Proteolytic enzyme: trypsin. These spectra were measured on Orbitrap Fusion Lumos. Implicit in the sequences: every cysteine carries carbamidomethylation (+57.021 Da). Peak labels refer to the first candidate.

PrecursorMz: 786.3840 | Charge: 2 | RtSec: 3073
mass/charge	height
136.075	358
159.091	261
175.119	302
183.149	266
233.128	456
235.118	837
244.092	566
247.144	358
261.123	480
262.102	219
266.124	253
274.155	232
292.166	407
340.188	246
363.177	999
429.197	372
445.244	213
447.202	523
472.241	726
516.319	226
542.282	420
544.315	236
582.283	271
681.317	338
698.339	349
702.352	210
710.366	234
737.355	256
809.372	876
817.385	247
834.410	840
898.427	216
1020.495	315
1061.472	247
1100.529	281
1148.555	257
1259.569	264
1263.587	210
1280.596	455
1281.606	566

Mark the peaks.
136.075 (imm. Y), 159.091 (imm. W), 244.092 (y2-18), 262.102 (y2), 274.155 (b2-18), 292.166 (b2), 340.188 (internal PIE), 363.177 (internal PHQ), 447.202 (internal PYW), 472.241 (y4), 582.283 (y5-18), 681.317 (internal PYWPH), 702.352 (internal PHQPIE), 737.355 (y6), 809.372 (internal PYWPHQ), 817.385 (y7-17), 834.410 (y7), 1020.495 (y8), 1100.529 (b8), 1263.587 (y10-17), 1280.596 (y10), 1281.606 (y10 isotope)

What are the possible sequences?
#1 KYPYWPHQPIEN, probability 99%